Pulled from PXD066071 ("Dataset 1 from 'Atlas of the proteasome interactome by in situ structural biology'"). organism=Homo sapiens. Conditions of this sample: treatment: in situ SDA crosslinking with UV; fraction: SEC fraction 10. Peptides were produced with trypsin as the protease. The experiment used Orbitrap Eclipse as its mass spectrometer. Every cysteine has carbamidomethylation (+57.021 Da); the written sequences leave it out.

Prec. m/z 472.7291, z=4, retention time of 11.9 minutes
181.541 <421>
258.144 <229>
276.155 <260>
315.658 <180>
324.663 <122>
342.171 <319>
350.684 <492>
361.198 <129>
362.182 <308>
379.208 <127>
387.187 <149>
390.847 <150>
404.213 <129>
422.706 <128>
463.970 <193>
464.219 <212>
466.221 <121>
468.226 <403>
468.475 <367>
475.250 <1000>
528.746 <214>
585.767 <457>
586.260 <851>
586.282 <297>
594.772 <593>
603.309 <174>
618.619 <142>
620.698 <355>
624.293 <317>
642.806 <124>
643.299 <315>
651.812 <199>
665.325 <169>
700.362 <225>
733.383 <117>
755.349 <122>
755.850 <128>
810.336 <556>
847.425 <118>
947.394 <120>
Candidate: QLHPDRNPDDPQAQEK
Reliability: 90%
Modifications: none
Elemental formula: C78H122N26O29
Calculated mass: 1886.8871 Da
Error: +0.1 ppm
Explained intensity: 67%
Cleavages seen: 6 of 15
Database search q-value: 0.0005
Species: Homo sapiens
Fragment ions:
y2-H2O: 258.144
y2: 276.155
y6-NH3 2+: 342.171
y6 2+: 350.684
b3-H2O: 361.198
b3-NH3: 362.182
b3: 379.208
y3-NH3: 387.187
y3: 404.213
b7-NH3 2+: 422.706
parent-H2O 4+: 468.226
parent-NH3 4+: 468.475
y4: 475.250
b9-NH3 2+: 528.746
b10-H2O 2+: 585.767
b10-NH3 2+: 586.260
y5-NH3: 586.282
b10 2+: 594.772
y5: 603.309
b11 2+: 643.299
y6: 700.362
y13 2+: 755.349
y13 2+ 13C: 755.850